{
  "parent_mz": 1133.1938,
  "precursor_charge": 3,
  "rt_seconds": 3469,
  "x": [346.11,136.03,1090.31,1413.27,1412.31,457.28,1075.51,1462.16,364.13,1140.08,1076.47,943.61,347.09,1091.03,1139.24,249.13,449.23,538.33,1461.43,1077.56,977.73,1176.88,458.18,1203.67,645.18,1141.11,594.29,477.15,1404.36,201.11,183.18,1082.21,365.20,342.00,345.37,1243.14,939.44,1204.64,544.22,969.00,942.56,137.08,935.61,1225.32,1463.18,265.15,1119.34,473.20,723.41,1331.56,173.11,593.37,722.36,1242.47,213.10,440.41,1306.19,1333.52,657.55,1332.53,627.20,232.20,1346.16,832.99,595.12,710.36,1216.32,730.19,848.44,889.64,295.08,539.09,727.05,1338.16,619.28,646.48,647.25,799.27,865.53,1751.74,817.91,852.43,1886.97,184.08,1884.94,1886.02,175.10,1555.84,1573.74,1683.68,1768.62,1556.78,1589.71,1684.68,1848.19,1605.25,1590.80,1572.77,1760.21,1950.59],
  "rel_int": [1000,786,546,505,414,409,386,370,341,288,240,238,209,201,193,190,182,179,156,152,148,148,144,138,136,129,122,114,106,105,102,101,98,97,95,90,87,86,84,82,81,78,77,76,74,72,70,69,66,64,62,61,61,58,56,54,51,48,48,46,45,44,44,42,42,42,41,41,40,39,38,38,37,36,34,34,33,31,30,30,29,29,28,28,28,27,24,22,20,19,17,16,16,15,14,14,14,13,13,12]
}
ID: VTYIPDEMATPQS(+79.97)PSQQLQQPQQQHPQGR
Certainty: medium
Not ruled out: VTYIPDEMAT(+79.97)PQSPSQQLQQPQQQHPQGR, very low
Assignments (best match): 346.11 = b3-H2O, 136.03 = imm(Y), 1090.31 = y18++ or y19-H3PO4++, 1412.31 = y25-H3PO4++ or y24++, 457.28 = y4, 1075.51 = y9, 1462.16 = b25-H2O++, 364.13 = b3, 1076.47 = y9 iso1, 1139.24 = y19++, 449.23 = a4, 538.33 = y9++, 1461.43 = y25++, 977.73 = b17++ or y17-H3PO4++, 458.18 = y4 iso1, 1203.67 = y10, 594.29 = y5, 477.15 = b4, 201.11 = b2, 183.18 = b2-H2O, 365.20 = b3 iso1, 345.37 = b6++, 1204.64 = y10 iso1, 1225.32 = y21++, 1331.56 = y11, 173.11 = a2, 722.36 = y6, 1306.19 = y23-H3PO4++, 1332.53 = y11 iso1, 232.20 = y2, 1346.16 = y23-H2O++, 595.12 = y5 iso1, 1884.94 = y16, 1886.02 = y16 iso1, 175.10 = y1, 1555.84 = y13-NH3, 1556.78 = y13-NH3 iso1, 1572.77 = y13

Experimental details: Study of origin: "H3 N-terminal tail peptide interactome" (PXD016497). Organism: Xenopus laevis. The study asks why the histone variant H3.3, and in particular its serine 31, is required for Xenopus gastrulation. Biotinylated H3.3 N-terminal tail peptides (wild type, S31A, phospho-mimic S31D) were used as baits in pull-downs from interphase or mitotic Xenopus egg extracts to identify proteins attracted or repelled by the S31 change. The peptides result from digestion with trypsin. The instrument in this experiment was Orbitrap Fusion; ions were fragmented by HCD. MS2 resolution: low (0.5 m/z tolerance).